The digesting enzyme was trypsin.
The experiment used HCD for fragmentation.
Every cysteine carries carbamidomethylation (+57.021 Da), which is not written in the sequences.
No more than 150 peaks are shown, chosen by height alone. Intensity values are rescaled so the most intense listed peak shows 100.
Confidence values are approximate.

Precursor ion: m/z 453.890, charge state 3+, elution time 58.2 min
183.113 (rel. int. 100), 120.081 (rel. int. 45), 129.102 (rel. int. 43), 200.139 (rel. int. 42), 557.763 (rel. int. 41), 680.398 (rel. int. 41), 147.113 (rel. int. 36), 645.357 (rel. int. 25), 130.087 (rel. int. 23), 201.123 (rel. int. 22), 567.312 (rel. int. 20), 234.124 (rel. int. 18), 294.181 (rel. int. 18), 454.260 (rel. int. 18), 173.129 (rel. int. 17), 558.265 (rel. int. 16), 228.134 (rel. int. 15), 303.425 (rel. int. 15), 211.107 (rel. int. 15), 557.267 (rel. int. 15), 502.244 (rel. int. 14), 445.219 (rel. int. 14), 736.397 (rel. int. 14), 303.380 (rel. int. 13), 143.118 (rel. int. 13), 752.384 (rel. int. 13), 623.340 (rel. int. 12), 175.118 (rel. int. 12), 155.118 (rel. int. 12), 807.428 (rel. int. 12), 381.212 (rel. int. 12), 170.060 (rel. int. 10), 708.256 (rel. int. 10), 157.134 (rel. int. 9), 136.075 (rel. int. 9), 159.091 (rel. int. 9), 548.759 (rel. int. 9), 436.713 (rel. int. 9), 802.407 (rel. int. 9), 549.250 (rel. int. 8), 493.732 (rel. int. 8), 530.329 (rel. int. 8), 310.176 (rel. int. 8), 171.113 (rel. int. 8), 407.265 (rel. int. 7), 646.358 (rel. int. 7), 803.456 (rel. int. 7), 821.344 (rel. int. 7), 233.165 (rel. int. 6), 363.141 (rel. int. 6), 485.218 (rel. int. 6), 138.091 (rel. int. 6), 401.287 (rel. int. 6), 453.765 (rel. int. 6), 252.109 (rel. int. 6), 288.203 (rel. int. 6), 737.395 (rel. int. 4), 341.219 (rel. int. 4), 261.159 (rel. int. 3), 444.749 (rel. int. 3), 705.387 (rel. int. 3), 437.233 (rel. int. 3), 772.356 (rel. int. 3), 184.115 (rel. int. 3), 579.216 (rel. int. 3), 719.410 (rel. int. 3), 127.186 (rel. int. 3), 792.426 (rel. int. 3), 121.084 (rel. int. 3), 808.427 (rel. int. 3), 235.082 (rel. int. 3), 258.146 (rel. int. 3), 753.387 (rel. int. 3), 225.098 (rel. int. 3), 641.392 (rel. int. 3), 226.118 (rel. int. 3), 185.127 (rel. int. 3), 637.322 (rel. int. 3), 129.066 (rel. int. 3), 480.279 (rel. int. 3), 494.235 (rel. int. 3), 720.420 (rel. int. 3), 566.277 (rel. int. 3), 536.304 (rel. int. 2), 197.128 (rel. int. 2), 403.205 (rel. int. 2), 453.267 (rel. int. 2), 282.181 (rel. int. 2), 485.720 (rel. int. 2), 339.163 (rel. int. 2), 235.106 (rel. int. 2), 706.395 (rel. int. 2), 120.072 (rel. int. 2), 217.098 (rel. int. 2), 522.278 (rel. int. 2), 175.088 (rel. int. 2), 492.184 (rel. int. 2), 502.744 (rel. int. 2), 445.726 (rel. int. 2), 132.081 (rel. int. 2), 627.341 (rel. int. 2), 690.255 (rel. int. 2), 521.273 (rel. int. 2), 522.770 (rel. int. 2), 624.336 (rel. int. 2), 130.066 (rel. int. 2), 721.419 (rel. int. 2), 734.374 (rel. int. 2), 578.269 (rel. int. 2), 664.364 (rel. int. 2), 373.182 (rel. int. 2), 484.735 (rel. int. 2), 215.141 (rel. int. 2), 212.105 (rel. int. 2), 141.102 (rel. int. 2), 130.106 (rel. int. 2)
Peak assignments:
120.081 → F immonium
129.102 → y1-H2O
557.763 → y9-NH3^2+
147.113 → y1
130.087 → y1-NH3
201.123 → a2
294.181 → y2
558.265 → y9-NH3^2+ iso1
211.107 → b2-H2O
557.267 → y9-H2O^2+
502.244 → y8^2+
445.219 → y7^2+
752.384 → y6
623.340 → y5
436.713 → y7-NH3^2+
493.732 → y8-NH3^2+
407.265 → y3
121.084 → F immonium iso1
753.387 → y6 iso1
494.235 → y8-NH3^2+ iso1
566.277 → y9^2+
536.304 → y4
339.163 → b3-H2O
502.744 → y8^2+ iso1
734.374 → y6-H2O
130.106 → y1-H2O iso1
Assignment: EVQNHESELFK 99%
Modified residues: none | Molecular formula: C59H90N16O21 | Cleavages seen: 9 of 10 | Residues whose order the peaks leave open: E1-V2